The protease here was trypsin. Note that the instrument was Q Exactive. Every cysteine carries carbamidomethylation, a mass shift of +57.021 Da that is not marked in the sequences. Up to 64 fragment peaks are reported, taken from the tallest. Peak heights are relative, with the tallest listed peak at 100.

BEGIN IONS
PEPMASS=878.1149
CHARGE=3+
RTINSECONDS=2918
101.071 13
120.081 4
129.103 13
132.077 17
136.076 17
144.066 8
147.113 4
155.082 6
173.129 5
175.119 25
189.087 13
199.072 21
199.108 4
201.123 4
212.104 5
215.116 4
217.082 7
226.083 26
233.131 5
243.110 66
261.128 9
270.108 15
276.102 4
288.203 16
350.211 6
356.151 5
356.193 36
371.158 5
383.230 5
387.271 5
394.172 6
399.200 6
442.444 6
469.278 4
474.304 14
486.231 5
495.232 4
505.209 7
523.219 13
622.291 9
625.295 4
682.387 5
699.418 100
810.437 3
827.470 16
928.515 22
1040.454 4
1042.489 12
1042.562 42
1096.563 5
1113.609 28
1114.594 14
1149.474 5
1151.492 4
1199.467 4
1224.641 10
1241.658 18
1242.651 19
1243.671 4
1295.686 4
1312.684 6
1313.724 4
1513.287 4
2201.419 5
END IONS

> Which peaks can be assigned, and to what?
175.12	y1
288.20	y2
387.27	y3
474.30	y4
699.42	y6
350.21	y6²⁺
827.47	y7
928.52	y8
1042.56	y9
1113.61	y10
1241.66	y11
1312.68	y12
243.11	b2
356.19	b3
469.28	b4
682.39	y6-NH3
810.44	y7-NH3
1096.56	y10-NH3
1224.64	y11-NH3
1295.69	y12-NH3
226.08	b2-NH3
1042.49	b10-H2O
215.12	a2
233.13	int. LM[Oxidation]-CO
261.13	int. LM[Oxidation]
276.10	int. M[Oxidation]Q
101.07	immonium Q
1242.65	y11 iso1

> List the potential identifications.
NQILM[Oxidation]QSGTAM[Oxidation]LAQANTQPQSVIR, probability 0.99